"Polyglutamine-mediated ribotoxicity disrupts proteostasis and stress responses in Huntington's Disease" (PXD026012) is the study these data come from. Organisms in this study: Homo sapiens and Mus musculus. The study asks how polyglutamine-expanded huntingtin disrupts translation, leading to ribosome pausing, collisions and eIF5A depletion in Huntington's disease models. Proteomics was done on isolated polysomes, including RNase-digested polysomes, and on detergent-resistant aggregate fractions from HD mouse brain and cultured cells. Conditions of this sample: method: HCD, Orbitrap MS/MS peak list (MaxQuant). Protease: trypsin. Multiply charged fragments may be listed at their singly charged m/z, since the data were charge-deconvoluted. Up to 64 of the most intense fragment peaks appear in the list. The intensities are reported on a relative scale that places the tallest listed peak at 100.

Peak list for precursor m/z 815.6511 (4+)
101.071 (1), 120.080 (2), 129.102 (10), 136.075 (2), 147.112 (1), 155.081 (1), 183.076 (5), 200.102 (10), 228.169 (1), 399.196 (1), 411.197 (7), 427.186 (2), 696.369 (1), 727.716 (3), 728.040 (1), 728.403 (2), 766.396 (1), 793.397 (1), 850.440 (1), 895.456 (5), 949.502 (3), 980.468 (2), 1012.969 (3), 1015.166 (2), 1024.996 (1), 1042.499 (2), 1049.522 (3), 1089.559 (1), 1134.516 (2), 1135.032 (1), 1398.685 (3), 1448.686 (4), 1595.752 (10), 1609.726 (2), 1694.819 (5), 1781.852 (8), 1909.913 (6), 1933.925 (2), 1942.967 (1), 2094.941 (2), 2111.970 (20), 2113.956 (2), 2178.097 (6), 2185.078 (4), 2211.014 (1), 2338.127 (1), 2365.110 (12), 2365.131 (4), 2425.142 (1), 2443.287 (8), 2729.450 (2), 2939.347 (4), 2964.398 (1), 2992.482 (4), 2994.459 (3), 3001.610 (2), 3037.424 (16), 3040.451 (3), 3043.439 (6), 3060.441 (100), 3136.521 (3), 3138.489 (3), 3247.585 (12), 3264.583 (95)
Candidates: {"AQPLRAEEPGVSDQSVFSSEREVLQESER": 0.90}
Modifications: none
Theoretical neutral mass: 3258.5753 Da
Error: +0.0 ppm
Intensity explained: 46%
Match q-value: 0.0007
From protein: Lamina-associated polypeptide 2, isoforms alpha/zeta (Tmpo, Q61033)
Position in protein: 335-363
Protein's organism: Mus musculus
Assigned peaks:
101.071 1 imm(Q)
120.080 2 imm(F)
129.102 10 unassigned
136.075 2 unassigned
147.112 1 unassigned
155.081 1 int PG
183.076 5 b2-NH3
200.102 10 b2
228.169 1 unassigned
399.196 1 unassigned
411.197 7 unassigned
427.186 2 unassigned
696.369 1 unassigned
727.716 3 unassigned
728.040 1 unassigned
728.403 2 unassigned
766.396 1 unassigned
793.397 1 unassigned
850.440 1 unassigned
895.456 5 b8
949.502 3 unassigned
980.468 2 unassigned
1012.969 3 y17++
1015.166 2 unassigned
1024.996 1 unassigned
1042.499 2 unassigned
1049.522 3 b10
1089.559 1 unassigned
1134.516 2 y20++
1135.032 1 unassigned
1398.685 3 unassigned
1448.686 4 y12
1595.752 10 y13
1609.726 2 unassigned
1694.819 5 y14
1781.852 8 y15
1909.913 6 y16
1933.925 2 unassigned
1942.967 1 unassigned
2094.941 2 y18-NH3
2111.970 20 y18
2113.956 2 unassigned
2178.097 6 unassigned
2185.078 4 unassigned
2211.014 1 y19
2338.127 1 unassigned
2365.110 12 unassigned
2365.131 4 y21
2425.142 1 unassigned
2443.287 8 unassigned
2729.450 2 unassigned
2939.347 4 b27-NH3
2964.398 1 unassigned
2992.482 4 unassigned
2994.459 3 unassigned
3001.610 2 unassigned
3037.424 16 unassigned
3040.451 3 unassigned
3043.439 6 y27-NH3
3060.441 100 y27
3136.521 3 unassigned
3138.489 3 unassigned
3247.585 12 unassigned
3264.583 95 unassigned